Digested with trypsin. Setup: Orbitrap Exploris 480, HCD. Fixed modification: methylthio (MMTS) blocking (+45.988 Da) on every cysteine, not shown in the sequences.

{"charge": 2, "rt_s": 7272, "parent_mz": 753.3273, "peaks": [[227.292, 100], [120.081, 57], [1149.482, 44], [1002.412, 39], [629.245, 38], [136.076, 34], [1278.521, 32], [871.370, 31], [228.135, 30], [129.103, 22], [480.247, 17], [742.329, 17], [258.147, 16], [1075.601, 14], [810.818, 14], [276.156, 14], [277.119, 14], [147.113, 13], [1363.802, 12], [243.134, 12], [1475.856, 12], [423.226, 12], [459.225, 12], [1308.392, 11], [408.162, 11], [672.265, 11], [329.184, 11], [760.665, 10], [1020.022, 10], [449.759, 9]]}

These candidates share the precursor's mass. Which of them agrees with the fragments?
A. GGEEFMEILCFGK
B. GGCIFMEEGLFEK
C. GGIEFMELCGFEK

C
Matched b and y ions: 1 for A, 3 for B and 11 for C.

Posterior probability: 99%
Interpreted peaks:
120.08	imm(F)
129.10	y1-H2O
147.11	y1
228.14	b3
243.13	internal-IE
258.15	y2-H2O
276.16	y2
277.12	internal-EF
408.16	internal-EFM
423.23	y3
480.25	y4
629.25	y5
742.33	y6
871.37	y7
1002.41	y8
1149.48	y9
1278.52	y10